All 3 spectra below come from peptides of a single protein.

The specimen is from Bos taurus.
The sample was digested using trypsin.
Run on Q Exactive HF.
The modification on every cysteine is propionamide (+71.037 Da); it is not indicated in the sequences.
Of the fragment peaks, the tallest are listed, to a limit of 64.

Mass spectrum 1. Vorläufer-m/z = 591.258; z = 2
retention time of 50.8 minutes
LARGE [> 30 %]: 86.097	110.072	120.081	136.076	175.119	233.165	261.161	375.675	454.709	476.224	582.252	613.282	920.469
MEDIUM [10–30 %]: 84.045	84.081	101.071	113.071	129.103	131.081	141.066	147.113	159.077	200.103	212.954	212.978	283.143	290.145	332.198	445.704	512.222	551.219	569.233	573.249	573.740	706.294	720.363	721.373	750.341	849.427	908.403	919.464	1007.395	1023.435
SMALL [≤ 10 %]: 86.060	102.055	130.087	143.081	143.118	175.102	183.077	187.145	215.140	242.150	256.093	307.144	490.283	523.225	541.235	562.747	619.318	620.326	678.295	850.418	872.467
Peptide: GTDGTHHWDR (confidence 0.99)
Fragment annotation: y1 = 175.119, y2 = 290.145, y3 = 476.224, y4 = 613.282, y5 = 750.341, y5^2+ = 375.675, y7 = 908.403, y7^2+ = 454.709, y8 = 1023.435, y8^2+ = 512.222, y9^2+ = 562.747, b2 = 159.077, b6 = 569.233, b7 = 706.294, b9 = 1007.395, y7-18^2+ = 445.704, b2-18 = 141.066, b3-18 = 256.093, b6-18 = 551.219, a2 = 131.081, a6 = 541.235, a7 = 678.295, precursor-18^2+ = 582.252, imm(H) = 110.072

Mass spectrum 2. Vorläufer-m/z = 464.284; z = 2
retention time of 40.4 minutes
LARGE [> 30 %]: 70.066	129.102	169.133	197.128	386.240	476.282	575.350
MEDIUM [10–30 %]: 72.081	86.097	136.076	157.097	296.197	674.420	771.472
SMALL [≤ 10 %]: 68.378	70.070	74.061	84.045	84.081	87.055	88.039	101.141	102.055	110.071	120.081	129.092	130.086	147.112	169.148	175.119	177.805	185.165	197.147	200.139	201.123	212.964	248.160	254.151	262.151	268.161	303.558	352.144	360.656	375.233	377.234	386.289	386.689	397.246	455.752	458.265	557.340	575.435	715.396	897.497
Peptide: GVPVVTISR (confidence 0.99)
Fragment annotation: y1 = 175.119, y2 = 262.151, y3 = 375.233, y4 = 476.282, y5 = 575.350, y6 = 674.420, y7 = 771.472, y7^2+ = 386.240, b2 = 157.097, b3 = 254.151, y5-18 = 557.340, y7-18^2+ = 377.234, a2 = 129.102, internal-VP-28 = 169.133, internal-VP = 197.128, internal-VT = 201.123, internal-VPV = 296.197, internal-PVVT = 397.246, imm(P) = 70.066, imm(V) = 72.081, imm(T) = 74.061, imm(L/I) = 86.097

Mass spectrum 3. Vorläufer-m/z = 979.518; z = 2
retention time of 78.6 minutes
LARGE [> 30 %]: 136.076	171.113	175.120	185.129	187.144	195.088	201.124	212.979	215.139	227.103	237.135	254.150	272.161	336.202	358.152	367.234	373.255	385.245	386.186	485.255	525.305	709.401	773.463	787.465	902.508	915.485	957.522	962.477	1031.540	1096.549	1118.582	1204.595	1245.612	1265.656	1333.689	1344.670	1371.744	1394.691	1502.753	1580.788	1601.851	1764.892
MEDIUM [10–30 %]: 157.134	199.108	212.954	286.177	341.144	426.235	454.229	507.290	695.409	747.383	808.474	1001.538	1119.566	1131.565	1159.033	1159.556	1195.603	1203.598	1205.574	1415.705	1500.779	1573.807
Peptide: AVTIASAVNCPLYVVHVM (confidence 0.99)
Fragment annotation: y3 = 386.186, y4 = 485.255, y6 = 747.383, y8 = 957.522, y9 = 1131.565, y10 = 1245.612, y11 = 1344.670, y12 = 1415.705, y13 = 1502.753, y14 = 1573.807, b2 = 171.113, b3 = 272.161, b4 = 385.245, b3-18 = 254.150, b4-18 = 367.234, b6-18 = 525.305, b8-18 = 695.409, internal-TIA = 286.177, internal-VVH = 336.202, internal-PLYVVH = 709.401, imm(Y) = 136.076

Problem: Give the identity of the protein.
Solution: Dihydropyrimidinase (DPYS, E1BFN6).

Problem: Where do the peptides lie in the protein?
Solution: AVTIASAVNCPLYVVHVM (270-287), GTDGTHHWDR (315-324), GVPVVTISR (472-480).

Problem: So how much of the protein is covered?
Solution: That is 37 of 553 residues, so 7%.